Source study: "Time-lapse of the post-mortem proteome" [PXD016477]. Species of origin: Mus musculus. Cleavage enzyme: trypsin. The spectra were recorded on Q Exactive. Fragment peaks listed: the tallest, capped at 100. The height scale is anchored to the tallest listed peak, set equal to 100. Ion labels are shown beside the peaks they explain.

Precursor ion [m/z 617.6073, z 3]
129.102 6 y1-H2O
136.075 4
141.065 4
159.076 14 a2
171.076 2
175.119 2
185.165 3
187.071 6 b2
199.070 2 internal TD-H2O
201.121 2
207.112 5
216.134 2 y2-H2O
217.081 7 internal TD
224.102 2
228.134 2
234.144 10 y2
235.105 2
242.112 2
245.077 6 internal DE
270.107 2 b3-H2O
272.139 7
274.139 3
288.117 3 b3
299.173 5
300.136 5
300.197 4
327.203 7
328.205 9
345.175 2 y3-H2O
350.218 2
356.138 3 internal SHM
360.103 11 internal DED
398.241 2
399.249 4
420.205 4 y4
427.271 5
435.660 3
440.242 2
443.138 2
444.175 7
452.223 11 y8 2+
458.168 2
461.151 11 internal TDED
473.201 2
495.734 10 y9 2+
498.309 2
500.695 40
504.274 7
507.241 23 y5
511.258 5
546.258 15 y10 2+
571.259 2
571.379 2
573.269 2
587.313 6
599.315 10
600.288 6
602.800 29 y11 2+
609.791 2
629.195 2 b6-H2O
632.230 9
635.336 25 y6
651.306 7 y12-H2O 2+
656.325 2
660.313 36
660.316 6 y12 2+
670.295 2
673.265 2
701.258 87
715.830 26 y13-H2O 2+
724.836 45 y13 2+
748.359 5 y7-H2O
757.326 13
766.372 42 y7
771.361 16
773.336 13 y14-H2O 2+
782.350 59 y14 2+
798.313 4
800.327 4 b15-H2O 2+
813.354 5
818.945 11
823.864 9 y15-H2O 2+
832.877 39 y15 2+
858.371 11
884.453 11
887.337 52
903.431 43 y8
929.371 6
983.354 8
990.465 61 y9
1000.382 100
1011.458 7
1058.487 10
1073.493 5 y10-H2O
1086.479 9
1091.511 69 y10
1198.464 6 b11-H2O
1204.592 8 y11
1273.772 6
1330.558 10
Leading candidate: DATDEDLTSHMKSGESK
Reliability: 0.99
Lower-ranked matches: none
Mods: none | Molecular formula: C73H119N21O33S | Precursor mass error: +0.0 ppm | Intensity explained: 52% | Bond coverage: 13 of 16 | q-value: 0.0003 | From protein: Osteopontin (Spp1, P10923) | Taxon: Mus musculus | Neutral mass: 1849.800 Da | Stretches of unproven order: D1-A2, G14-E15, S16-K17